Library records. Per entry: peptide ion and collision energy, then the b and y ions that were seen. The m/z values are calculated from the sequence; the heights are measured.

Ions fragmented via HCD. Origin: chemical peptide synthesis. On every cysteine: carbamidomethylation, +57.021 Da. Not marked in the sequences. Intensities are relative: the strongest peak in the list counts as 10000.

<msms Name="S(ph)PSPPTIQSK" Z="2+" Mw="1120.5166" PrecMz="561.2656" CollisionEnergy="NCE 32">
<mz>147.11 234.14 265.06 337.20 352.09 362.20 385.72 475.29 477.77 576.34 673.39 770.44 857.47</mz>
<intensity>1300 1400 3501 500 1100 900 6001 300 200 700 5400 10000 700</intensity>
<label>"y1" "y2" "b2" "y6^2" "b3" "y3" "y7^2" "y4" "y9^2" "y5" "y6" "y7" "y8"</label>
</msms>

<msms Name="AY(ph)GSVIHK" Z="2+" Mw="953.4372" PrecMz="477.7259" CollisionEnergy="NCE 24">
<mz>147.11 284.17 315.07 372.10 397.26 404.67 442.21 459.13 496.32 558.20 583.36 640.38 671.28 808.34 883.41</mz>
<intensity>3401 4199 7202 1000 2100 1600 4800 1300 1000 1600 800 10000 1100 2800 1400</intensity>
<label>"y1" "y2" "b2" "b3" "y3" "b7^2" "y7^2" "b4" "y4" "b5" "y5" "y6" "b6" "b7" "y7"</label>
</msms>

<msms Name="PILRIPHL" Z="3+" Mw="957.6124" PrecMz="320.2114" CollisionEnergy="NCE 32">
<mz>132.10 211.14 240.67 269.16 297.21 366.21 374.75 431.29 480.33 593.41 635.40 748.48</mz>
<intensity>3301 1801 10000 4299 2600 2000 2800 1500 7998 4299 2000 3799</intensity>
<label>"y1" "b2" "b4^2" "y2" "b5^2" "y3" "y6^2" "y7^2" "b4" "b5" "y5" "y6"</label>
</msms>

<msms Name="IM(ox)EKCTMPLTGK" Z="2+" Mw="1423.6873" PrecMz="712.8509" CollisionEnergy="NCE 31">
<mz>147.11 204.13 261.13 305.18 390.17 418.27 455.70 504.22 515.32 518.26 560.76 582.79 611.29 639.80 646.36 656.31 678.29 747.41 779.34 907.44 910.38 1007.44 1035.53 1120.52 1164.58 1221.57 1278.59</mz>
<intensity>2800 5400 3301 6602 1899 600 200 200 10000 1899 200 1200 1000 200 1700 4800 600 2100 700 5498 2500 200 2200 700 4199 400 900</intensity>
<label>"y1" "y2" "b2" "y3" "b3" "y4" "b7^2" "b8^2" "y5" "b4" "b9^2" "y10^2" "b10^2" "b11^2" "y6" "y11^2" "b5" "y7" "b6" "y8" "b7" "b8" "y9" "b9" "y10" "b10" "b11"</label>
</msms>

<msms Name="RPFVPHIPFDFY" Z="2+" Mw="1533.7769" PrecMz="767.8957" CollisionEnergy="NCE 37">
<mz>182.08 254.16 329.15 367.71 401.23 424.25 444.18 472.78 500.30 591.24 597.35 603.82 688.30 734.41 847.49 1206.64</mz>
<intensity>900 300 1500 5698 900 800 200 200 6001 200 1600 600 1899 10000 6602 1000</intensity>
<label>"y1" "b2" "y2" "b6^2" "b3" "b7^2" "y3" "b8^2" "b4" "y4" "b5" "b10^2" "y5" "b6" "b7" "b10"</label>
</msms>

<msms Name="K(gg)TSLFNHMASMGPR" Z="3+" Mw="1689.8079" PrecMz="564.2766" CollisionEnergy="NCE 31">
<mz>165.10 175.12 272.17 329.19 344.19 346.19 431.22 443.70 460.23 471.74 500.73 537.26 544.31 547.27 572.78 574.26 618.30 630.80 674.32 691.38 710.33 724.84 749.34 805.42 886.40 942.48 1000.45 1147.51</mz>
<intensity>200 400 300 900 800 100 300 2000 800 2100 1100 400 500 3101 300 2300 10000 1300 8799 700 200 5098 5801 1801 1500 400 1100 400</intensity>
<label>"y3^2" "y1" "y2" "y3" "b2" "b5^2" "b3" "y8^2" "y4" "b7^2" "y9^2" "b8^2" "b4" "y5" "b9^2" "y10^2" "y6" "y11^2" "y12^2" "b5" "b12^2" "y13^2" "y7" "b6" "y8" "b7" "y9" "y10"</label>
</msms>

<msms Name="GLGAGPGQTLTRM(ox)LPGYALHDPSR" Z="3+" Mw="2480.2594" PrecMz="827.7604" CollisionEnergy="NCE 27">
<mz>171.11 175.12 228.13 299.17 306.15 356.19 359.20 362.69 398.21 474.23 479.74 555.31 556.78 611.29 628.82 638.33 685.37 724.37 764.89 795.41 815.41 871.95 879.45 922.48 958.47 1015.02 1015.50 1062.04 1063.54 1092.05 1112.55 1127.57 1156.08 1369.73</mz>
<intensity>1364 909 3865 1136 909 1136 10000 454 454 909 454 227 3408 2046 682 227 909 1136 454 1591 454 454 227 2273 454 682 1818 682 3635 2500 5229 454 1136 909</intensity>
<label>"b2" "y1" "b3" "b4" "y5^2" "b5" "y3" "y6^2" "y7^2" "y4" "y8^2" "b12^2" "y10^2" "y5" "b13^2" "b8" "b14^2" "y6" "y13^2" "y7" "y14^2" "y15^2" "b18^2" "y16^2" "y8" "y18^2" "y9" "b21^2" "y19^2" "y20^2" "y10" "y21^2" "y22^2" "b14"</label>
</msms>

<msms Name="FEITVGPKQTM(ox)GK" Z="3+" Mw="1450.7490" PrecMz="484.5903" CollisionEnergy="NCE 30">
<mz>147.11 204.13 277.12 351.17 403.22 431.73 452.22 481.26 531.78 580.28 588.33 652.85 708.37 805.42 862.45 961.51 1062.56</mz>
<intensity>600 900 3799 300 500 2400 400 2100 4900 400 10000 4399 200 1100 2500 800 400</intensity>
<label>"y1" "y2" "b2" "y3" "y7^2" "y8^2" "y4" "y9^2" "y10^2" "y5" "y11^2" "y12^2" "y6" "y7" "y8" "y9" "y10"</label>
</msms>

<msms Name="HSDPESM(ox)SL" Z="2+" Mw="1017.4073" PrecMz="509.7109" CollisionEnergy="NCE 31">
<mz>110.07 132.10 219.13 225.10 340.13 366.17 437.18 566.22 653.25 800.29 887.32</mz>
<intensity>4099 4299 9102 2700 6699 800 1400 10000 3601 4600 1801</intensity>
<label>"immonium H" "y1" "y2" "b2" "b3" "y3" "b4" "b5" "b6" "b7" "b8"</label>
</msms>

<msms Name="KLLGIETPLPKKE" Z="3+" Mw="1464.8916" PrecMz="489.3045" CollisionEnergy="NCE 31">
<mz>148.06 242.19 251.16 276.16 327.71 355.27 356.22 378.24 404.25 406.75 412.29 426.76 471.27 483.31 501.30 525.38 556.32 612.86 614.39 654.42 669.41 711.44 755.47 812.49 941.53 965.60</mz>
<intensity>3501 600 1300 3701 200 400 3899 500 600 900 700 200 300 900 10000 2400 1000 1700 1100 3401 1500 5298 2900 1200 400 200</intensity>
<label>"y1" "b2" "y4^2" "y2" "b6^2" "b3" "y6^2" "b7^2" "y3" "y7^2" "b4" "b8^2" "y8^2" "b9^2" "y4" "b5" "y10^2" "y11^2" "y5" "b6" "y12^2" "y6" "b7" "y7" "y8" "b9"</label>
</msms>